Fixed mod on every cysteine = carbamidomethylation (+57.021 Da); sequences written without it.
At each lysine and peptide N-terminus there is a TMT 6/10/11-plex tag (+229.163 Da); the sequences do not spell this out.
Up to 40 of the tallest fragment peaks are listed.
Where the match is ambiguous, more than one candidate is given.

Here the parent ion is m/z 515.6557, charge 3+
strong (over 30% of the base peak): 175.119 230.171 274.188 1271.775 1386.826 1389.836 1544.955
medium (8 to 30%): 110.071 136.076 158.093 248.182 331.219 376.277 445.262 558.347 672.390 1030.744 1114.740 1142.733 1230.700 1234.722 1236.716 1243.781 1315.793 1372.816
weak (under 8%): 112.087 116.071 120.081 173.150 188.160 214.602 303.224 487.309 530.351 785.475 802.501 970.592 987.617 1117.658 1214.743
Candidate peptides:
  TNLNLKEVR: 99%
Modified residues: only the fixed ones | Formula: C62[13C]8H123N17[15N]2O19 | Calculated mass: 1543.9452 Da | Error: +0.1 ppm | Share of listed intensity explained: 64% | Cleavages seen: 8 of 8 | From protein: KN motif and ankyrin repeat domain-containing protein 1 (KANK1, Q14678) | Position in protein: 618-626 | Observed mass: 1543.945 Da
Assignments: 112.087 (imm(R-NH3)); 158.093 (y1-NH3); 175.119 (y1); 230.171 (tag ion); 274.188 (y2); 303.224 (a1); 331.219 (b1); 445.262 (b2); 530.351 (a3); 558.347 (b3); 672.390 (b4); 785.475 (b5); 970.592 (y6-NH3); 987.617 (y6); 1114.740 (a6); 1142.733 (b6); 1214.743 (y8); 1243.781 (a7); 1271.775 (b7); 1544.955 (precursor)

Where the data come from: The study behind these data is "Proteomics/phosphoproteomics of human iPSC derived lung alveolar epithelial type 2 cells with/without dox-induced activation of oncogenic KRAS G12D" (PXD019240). organism=Homo sapiens. Digestion was done with trypsin. The data come from Q Exactive HF-X. Fragment m/z values are singly charged equivalents where a charge could be assigned, and as recorded otherwise.